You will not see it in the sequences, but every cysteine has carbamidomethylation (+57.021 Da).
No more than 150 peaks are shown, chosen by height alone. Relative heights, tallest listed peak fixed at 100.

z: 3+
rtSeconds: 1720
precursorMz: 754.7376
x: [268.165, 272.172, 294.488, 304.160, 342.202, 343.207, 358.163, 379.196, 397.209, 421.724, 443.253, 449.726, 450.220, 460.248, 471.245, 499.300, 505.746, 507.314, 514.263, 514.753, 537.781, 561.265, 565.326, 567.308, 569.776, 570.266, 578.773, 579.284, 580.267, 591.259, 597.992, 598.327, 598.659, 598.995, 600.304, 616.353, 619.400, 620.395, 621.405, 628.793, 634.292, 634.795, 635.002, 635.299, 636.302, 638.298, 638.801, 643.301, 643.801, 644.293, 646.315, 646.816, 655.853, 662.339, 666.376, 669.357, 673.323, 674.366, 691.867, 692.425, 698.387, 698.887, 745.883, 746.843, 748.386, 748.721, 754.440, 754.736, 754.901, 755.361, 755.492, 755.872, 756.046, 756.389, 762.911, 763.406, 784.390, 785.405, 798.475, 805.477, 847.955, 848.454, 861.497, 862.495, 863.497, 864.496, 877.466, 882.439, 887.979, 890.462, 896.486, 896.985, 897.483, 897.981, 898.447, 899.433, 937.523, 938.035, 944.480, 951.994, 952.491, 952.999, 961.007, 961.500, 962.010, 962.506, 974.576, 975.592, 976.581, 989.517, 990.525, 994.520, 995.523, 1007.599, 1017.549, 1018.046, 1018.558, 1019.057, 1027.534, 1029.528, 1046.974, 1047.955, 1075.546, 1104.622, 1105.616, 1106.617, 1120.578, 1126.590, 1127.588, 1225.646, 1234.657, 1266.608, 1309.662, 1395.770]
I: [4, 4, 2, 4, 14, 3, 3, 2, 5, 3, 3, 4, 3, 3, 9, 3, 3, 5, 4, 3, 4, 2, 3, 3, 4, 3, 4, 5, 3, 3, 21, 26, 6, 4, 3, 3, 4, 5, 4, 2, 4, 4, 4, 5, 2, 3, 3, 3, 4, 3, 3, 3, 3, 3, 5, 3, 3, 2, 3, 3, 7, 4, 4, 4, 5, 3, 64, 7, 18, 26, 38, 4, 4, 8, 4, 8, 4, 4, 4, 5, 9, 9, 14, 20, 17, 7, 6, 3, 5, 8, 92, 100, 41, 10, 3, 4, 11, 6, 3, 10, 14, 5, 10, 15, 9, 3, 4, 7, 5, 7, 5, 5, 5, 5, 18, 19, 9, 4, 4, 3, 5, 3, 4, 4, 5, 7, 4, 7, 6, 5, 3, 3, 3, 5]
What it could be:
- VEIEPGIEGLVHVSELKEER (firm, 99%)
Mods: none
Theoretical neutral mass: 2261.1903 Da
Mass error: +0.3 ppm
Explained intensity: 42%
Bonds covered: 11 of 19
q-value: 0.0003
Protein: Small ribosomal subunit protein bS1 (rpsA, Q1D5U8)
Protein's organism: Myxococcus xanthus
Order taken from the database: V1-E2, G6-I7, G9-L10, S14-E18, E19-R20
Annotated peaks: 268.165 is int(PGI), 304.160 is y2, 342.202 is b3, 343.207 is b3 13C, 397.209 is int(IEPG), 443.253 is a4, 471.245 is b4, 698.387 is y12^2, 698.887 is y12^2 13C, 754.736 is precursor^3, 762.911 is y13^2, 763.406 is y13^2 13C, 785.405 is y6-H2O, 847.955 is y15^2, 848.454 is y15^2 13C, 887.979 is y16-NH3^2, 890.462 is y7, 896.486 is y16^2, 896.985 is y16^2 13C, 897.483 is y16^2 13C2, 897.981 is y16^2 13C3, 951.994 is y17-H2O^2, 952.491 is y17-NH3^2, 952.999 is y17-NH3^2 13C, 961.007 is y17^2, 989.517 is y8, 990.525 is y8 13C, 1017.549 is y18^2, 1018.046 is y18^2 13C, 1126.590 is y9, 1127.588 is y9 13C, 1225.646 is y10, 1395.770 is y12

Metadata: The sample analysed here came from Myxococcus xanthus DK 1622. The peptides come from proteins digested with trypsin. These are HCD spectra acquired on Orbitrap Exploris 480.